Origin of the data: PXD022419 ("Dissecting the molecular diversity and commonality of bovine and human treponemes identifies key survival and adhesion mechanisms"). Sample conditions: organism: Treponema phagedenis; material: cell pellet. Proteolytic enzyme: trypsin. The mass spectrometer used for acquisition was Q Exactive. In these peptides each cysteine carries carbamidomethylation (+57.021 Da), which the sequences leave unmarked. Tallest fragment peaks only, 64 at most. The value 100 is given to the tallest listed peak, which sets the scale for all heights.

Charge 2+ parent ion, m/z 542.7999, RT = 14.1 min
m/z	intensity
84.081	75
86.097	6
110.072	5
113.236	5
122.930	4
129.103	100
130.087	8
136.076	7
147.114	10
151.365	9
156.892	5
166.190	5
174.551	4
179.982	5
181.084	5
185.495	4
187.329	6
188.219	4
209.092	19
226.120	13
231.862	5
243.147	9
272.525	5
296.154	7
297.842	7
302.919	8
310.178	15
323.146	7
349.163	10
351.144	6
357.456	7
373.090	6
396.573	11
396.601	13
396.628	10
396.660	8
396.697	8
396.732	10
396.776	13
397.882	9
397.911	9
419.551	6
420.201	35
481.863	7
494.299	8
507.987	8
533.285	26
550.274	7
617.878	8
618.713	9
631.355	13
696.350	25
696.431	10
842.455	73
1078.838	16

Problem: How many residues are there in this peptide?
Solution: Residues: 9.

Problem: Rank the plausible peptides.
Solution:
* KNPNHAIYK [0.99]

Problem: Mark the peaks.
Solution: 84.081 [imm(K-NH3)] | 86.097 [imm(L/I)] | 110.072 [imm(H)] | 129.103 [y1-H2O] | 130.087 [y1-NH3] | 136.076 [imm(Y)] | 147.114 [y1] | 226.120 [b2-NH3] | 243.147 [b2] | 296.154 [b5 2+] | 310.178 [y2] | 323.146 [int(NHA)] | 349.163 [int(PNH)] | 420.201 [int(PNHA)] | 494.299 [y4] | 533.285 [int(PNHAI)] | 631.355 [y5] | 696.350 [int(PNHAIY)] | 842.455 [y7]

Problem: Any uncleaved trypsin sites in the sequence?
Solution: 1 skipped, after K1.

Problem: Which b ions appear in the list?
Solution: b2 and b5.